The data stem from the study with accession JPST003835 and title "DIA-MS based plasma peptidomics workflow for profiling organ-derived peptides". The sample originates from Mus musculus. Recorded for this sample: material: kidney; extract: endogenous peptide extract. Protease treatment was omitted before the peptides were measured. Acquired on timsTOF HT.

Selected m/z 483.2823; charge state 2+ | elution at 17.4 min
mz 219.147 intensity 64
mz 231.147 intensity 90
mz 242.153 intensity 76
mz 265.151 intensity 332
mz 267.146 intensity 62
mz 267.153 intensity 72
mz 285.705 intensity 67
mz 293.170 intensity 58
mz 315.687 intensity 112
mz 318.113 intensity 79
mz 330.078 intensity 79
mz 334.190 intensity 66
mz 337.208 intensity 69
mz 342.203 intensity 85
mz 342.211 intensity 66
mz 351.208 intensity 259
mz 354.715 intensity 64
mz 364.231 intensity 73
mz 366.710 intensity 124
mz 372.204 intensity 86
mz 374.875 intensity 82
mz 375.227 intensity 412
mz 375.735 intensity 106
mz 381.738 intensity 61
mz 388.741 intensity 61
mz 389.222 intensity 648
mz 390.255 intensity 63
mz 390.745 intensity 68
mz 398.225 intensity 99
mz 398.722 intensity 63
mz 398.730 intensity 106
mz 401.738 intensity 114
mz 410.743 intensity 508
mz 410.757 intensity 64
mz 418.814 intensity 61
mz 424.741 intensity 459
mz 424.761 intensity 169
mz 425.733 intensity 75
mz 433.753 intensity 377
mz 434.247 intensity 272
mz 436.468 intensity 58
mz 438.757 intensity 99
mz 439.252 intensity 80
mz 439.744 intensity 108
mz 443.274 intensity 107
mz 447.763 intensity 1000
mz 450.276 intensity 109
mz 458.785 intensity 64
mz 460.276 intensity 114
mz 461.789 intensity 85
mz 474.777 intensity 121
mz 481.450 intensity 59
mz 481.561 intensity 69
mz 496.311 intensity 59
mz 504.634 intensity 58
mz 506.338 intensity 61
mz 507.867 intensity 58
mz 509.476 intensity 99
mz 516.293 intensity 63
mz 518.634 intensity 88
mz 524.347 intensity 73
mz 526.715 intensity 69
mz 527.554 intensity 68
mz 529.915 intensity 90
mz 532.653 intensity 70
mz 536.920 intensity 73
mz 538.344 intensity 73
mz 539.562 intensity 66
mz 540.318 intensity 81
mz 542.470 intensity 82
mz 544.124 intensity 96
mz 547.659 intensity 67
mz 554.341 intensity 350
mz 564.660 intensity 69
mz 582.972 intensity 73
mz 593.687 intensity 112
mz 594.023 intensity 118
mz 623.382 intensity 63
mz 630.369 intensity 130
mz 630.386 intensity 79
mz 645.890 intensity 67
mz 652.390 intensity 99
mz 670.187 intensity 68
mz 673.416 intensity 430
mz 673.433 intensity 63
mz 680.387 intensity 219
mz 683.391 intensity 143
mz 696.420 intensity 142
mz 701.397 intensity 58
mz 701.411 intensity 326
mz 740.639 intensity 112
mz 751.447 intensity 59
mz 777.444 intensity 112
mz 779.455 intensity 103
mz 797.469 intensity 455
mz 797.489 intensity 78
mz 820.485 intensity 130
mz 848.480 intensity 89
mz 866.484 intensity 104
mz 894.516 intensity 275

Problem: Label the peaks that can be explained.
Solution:
* 265.151 = y2 +FV
* 540.318 = y4 +KF
* 696.420 = y5 +R
* 797.469 = y6 +T
* 894.516 = y7 +P
* 447.763 = y7 2+
* 554.341 = b5
* 701.411 = b6 +F
* 351.208 = b6 2+
* 848.480 = b7 +F
* 424.741 = b7 2+
* 779.455 = y6-H2O
* 438.757 = y7-H2O 2+
* 439.252 = y7-NH3 2+
* 683.391 = b6-H2O
* 342.203 = b6-H2O 2+
* 242.153 = a3
* 673.416 = a6
* 820.485 = a7
* 630.369 = PTRKF internal
* 777.444 = PTRKFF internal

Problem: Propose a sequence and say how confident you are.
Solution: APTRKFFV
Assignment confidence: 99%

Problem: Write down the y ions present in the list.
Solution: y2, y4, y5, y6 and y7.